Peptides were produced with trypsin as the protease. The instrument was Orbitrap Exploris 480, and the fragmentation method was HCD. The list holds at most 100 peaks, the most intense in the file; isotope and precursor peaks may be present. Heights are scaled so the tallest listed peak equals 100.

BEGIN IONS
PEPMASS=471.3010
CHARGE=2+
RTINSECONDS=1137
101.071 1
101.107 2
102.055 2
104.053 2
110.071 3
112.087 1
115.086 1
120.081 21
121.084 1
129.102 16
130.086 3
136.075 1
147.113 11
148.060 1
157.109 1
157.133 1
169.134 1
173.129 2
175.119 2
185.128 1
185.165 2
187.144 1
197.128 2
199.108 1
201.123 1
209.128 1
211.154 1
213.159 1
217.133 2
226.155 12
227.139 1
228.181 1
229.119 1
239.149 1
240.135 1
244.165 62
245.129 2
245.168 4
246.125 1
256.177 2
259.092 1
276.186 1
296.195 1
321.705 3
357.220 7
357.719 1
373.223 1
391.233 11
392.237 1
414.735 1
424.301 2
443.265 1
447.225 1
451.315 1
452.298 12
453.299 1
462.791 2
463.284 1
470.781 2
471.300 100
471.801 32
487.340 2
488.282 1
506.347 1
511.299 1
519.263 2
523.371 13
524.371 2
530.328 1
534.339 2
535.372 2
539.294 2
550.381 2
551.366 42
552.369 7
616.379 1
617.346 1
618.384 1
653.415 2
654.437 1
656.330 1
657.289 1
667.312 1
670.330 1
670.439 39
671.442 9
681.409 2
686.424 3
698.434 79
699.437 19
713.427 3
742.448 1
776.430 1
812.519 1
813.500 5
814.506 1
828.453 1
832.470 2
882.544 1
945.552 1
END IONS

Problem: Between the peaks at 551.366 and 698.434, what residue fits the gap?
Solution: gap=147.068; residue=phenylalanine (F); residue mass=147.068

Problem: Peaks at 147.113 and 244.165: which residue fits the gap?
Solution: They sit 97.052 apart, and that matches proline (P) (residue mass 97.053).

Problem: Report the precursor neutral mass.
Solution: The m/z less the proton mass (1.00728), all multiplied by 2, is 940.587 Da.

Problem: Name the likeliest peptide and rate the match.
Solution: RVPVVFPK
Confidence in the match: almost certain, 99%

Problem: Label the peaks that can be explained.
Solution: {"471.30": "precursor 2+", "698.43": "b6", "244.17": "y2", "551.37": "b5", "670.44": "a6", "471.80": "precursor 2+ iso1", "120.08": "Imm-F", "699.44": "b6 iso1", "129.10": "y1-H2O", "523.37": "a5", "226.16": "y2-H2O", "452.30": "b4", "391.23": "y3", "147.11": "y1", "671.44": "a6 iso1", "552.37": "b5 iso1", "245.17": "y2 iso1", "130.09": "y1-NH3", "686.42": "y6", "681.41": "b6-NH3", "524.37": "a5 iso1", "424.30": "a4", "462.79": "precursor-NH3 2+", "101.11": "Imm-K", "256.18": "b2", "217.13": "FP-CO internal", "534.34": "b5-NH3", "245.13": "FP internal", "197.13": "VP internal", "453.30": "b4 iso1", "227.14": "y2-NH3", "392.24": "y3 iso1", "373.22": "y3-H2O", "169.13": "VP-CO internal", "443.27": "PVVF internal", "296.20": "VPV internal", "228.18": "a2", "239.15": "b2-NH3", "276.19": "b5 2+", "112.09": "Imm-R-NH3", "121.08": "Imm-F iso1"}